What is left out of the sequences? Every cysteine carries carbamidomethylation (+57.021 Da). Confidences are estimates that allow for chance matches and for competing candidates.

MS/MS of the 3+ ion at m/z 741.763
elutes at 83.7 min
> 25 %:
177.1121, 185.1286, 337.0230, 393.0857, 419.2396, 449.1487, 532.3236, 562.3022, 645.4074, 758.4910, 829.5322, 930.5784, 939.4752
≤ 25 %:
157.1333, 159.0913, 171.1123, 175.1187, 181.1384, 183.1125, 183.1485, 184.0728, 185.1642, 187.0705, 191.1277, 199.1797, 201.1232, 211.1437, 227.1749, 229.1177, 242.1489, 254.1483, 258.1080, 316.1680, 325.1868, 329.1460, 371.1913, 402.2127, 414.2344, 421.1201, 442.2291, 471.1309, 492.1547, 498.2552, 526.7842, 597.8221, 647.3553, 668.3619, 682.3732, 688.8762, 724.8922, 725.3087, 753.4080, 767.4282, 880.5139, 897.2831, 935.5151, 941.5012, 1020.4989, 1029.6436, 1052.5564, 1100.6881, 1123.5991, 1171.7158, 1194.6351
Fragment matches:
a2	157.1333
internal AV	171.1123
y1	175.1187
internal VT-H2O	183.1125
internal LP-CO	183.1485
b2	185.1286
internal GE	187.0705
internal LL-CO	199.1797
internal VT	201.1232
internal LP	211.1437
internal LL	227.1749
internal DL	229.1177
b3	242.1489
internal AGE	258.1080
internal AGEA	329.1460
b4	371.1913
y3-NH3	402.2127
a5	414.2344
y3	419.2396
b5	442.2291
internal PTLAD	498.2552
y4	532.3236
y5	645.4074
b8	753.4080
y6	758.4910
y7	829.5322
y8	930.5784
b10	939.4752
y9	1029.6436
b11	1052.5564
y10	1100.6881
b12	1123.5991
y11	1171.7158
b13	1194.6351
Putative peptide: LAGEAPTLADLAAVTALLLPFR
Match probability: 99%
Lower-ranked matches: none
Molecular formula: C103H171N25O29
Share of listed intensity explained: 59%
Cleavages seen: 16 of 21
Species: Homo sapiens

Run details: Derived from Homo sapiens. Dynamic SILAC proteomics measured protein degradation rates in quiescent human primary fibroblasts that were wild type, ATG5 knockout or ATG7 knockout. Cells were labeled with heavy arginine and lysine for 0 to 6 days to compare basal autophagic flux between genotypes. Experimental condition: strain: HCA2-hTert; material: primary fibroblasts; genotype: ATG5 knockout; treatment: heavy SILAC labeling (13C6 Arg, 13C6 Lys); time: 4 days of labeling; medium: SILAC MEM with 15% dialyzed FBS; setting: confluent quiescent culture; fraction: 8. Fragmentation by HCD.